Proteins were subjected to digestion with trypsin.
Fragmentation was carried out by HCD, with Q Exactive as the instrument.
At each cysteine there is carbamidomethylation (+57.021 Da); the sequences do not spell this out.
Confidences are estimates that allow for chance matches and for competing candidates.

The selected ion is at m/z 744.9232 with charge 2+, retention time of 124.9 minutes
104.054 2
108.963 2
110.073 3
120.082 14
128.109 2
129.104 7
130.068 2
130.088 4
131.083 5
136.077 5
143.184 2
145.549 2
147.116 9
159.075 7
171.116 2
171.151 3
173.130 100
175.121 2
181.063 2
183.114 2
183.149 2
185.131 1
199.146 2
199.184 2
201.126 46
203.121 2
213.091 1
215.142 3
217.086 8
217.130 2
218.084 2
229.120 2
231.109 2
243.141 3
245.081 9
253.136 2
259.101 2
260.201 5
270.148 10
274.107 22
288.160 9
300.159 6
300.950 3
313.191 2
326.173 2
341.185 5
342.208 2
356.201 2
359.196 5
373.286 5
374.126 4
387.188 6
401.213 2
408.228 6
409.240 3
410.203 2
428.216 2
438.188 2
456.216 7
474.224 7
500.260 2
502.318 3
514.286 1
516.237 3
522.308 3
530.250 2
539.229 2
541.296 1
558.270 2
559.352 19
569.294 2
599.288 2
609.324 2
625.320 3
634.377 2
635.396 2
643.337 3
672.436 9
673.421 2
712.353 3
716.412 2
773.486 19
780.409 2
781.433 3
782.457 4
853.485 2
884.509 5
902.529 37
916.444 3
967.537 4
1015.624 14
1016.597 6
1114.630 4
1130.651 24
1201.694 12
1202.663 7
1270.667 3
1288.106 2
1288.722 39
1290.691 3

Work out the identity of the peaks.
129.10 is y1-H2O, 130.09 is y1-NH3, 147.12 is y1, 171.12 is int. IG, 173.13 is a2, 183.11 is b2-H2O, 201.13 is b2, 215.14 is int. TI, 229.12 is int. DI, 260.20 is y2, 270.15 is b3-H2O, 274.11 is int. SAD, 288.16 is b3, 300.16 is int. ADI, 341.19 is b4-H2O, 359.20 is b4, 373.29 is y3, 456.22 is b5-H2O, 474.22 is b5, 559.35 is y5, 569.29 is b6-H2O, 672.44 is y6, 773.49 is y7, 884.51 is y8-H2O, 902.53 is y8, 1015.62 is y9, 1130.65 is y10, 1201.69 is y11, 1288.72 is y12

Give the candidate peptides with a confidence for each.
SISADIETIGEILK
Conf.: 99%

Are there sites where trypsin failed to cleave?
It has none.

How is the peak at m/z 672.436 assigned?
m/z 672.436 represents y6, namely the last 6 residues (IGEILK), charge 1+.

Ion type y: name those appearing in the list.
y1, y2, y3, y5, y6, y7, y8, y9, y10, y11 and y12.

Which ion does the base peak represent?
The peak at m/z 173.130 is the ion a2, which here means the first 2 residues (SI), charge 1+, minus CO.